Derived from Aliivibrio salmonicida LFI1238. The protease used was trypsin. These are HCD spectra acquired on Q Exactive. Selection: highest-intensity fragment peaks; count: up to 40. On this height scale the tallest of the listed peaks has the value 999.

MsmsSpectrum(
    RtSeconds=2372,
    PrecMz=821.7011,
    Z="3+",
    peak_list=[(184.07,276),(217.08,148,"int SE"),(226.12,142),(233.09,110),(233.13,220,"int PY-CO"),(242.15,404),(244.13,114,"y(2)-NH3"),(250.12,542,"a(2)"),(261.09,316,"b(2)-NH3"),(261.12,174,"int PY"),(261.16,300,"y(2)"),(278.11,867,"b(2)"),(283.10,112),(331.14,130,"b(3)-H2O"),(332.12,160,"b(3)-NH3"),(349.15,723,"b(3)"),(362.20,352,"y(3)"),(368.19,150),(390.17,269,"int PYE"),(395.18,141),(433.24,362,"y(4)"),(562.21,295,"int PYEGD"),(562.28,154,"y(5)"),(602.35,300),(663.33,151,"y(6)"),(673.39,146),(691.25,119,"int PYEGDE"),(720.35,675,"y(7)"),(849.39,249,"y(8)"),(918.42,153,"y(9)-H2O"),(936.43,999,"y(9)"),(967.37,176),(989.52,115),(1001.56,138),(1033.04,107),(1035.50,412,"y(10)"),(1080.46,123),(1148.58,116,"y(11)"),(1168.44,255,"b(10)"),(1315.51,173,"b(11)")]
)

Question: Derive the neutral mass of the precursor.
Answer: Take the m/z, subtract 1.00728, multiply what remains by 3, and you get 2462.081 Da.

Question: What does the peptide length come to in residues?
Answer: It has 22 residues.

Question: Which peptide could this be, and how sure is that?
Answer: NYAPYEGDEEFLVSEGTEATNK
Reliability: firm
Lower-ranked matches: n/a